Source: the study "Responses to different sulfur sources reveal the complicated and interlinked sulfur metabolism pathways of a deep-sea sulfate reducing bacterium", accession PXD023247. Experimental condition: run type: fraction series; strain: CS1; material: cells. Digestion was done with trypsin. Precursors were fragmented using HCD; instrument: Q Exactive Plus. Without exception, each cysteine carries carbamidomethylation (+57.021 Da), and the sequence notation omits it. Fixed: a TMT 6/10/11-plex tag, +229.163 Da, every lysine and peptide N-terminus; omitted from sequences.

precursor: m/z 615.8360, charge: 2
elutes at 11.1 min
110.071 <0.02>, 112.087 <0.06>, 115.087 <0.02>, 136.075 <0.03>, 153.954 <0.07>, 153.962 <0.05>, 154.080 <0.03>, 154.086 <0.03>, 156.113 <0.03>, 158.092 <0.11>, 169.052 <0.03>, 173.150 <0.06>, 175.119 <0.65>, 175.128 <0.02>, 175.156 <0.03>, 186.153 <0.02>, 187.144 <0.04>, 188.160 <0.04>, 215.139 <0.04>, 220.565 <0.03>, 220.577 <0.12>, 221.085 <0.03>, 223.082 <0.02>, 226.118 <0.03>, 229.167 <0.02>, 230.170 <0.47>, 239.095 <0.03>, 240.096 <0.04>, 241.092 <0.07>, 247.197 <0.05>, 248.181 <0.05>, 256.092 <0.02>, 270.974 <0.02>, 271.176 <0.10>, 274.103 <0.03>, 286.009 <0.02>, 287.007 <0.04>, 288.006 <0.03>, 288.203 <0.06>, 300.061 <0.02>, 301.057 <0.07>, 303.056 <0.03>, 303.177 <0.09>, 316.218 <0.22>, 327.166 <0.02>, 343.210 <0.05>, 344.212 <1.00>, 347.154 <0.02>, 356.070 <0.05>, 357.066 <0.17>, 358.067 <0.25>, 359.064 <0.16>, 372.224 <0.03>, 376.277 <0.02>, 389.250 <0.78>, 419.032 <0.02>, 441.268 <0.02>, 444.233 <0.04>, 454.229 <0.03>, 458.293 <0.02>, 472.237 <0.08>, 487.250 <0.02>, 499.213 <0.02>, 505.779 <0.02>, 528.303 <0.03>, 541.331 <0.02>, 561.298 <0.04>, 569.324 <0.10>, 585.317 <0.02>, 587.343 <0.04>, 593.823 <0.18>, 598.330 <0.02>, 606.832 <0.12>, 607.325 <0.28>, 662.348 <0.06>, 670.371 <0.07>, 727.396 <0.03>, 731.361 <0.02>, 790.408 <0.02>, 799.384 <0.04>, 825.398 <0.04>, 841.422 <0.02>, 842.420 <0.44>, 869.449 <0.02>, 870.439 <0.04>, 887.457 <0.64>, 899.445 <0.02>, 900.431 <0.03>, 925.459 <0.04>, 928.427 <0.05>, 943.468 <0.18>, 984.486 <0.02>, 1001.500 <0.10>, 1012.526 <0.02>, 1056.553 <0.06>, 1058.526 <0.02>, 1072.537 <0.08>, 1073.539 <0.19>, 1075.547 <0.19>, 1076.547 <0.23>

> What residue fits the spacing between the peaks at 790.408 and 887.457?
Spacing 97.049 -> proline (P), residue mass 97.053.

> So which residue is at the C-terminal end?
Residue: arginine (R).

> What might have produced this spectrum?
1. NPQTGDTIR 99%

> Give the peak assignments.
112.09	imm R-NH3
158.09	y1-NH3
175.12	y1
187.14	internal TI-CO
215.14	internal TI
226.12	internal PQ
230.17	tag ion
256.09	internal TGD-H2O
271.18	y2-NH3
274.10	internal TGD
288.20	y2
316.22	a1
327.17	internal PQT
344.21	b1
372.22	y3-NH3
389.25	y3
441.27	b2
444.23	y8^2
487.25	y4-NH3
499.21	internal PQTGD
541.33	a3
561.30	y5
569.32	b3
606.83	precursor-H2O^2
607.33	precursor-NH3^2
662.35	y6
670.37	b4
727.40	b5
790.41	y7
825.40	b6-NH3
842.42	b6
869.45	y8-H2O
870.44	y8-NH3
887.46	y8
925.46	b7-H2O
943.47	b7
1056.55	b8

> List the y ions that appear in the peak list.
y1, y2, y3, y5, y6, y7 and y8.

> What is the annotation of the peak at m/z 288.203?
The m/z 288.203 peak is y2, meaning the last 2 residues (IR), charge 1+.

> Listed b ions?
b1, b2, b3, b4, b5, b6, b7 and b8.

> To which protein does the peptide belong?
HU family DNA-binding protein (DQK91_13840, A0A6P1ZEN4), residues 66 to 74.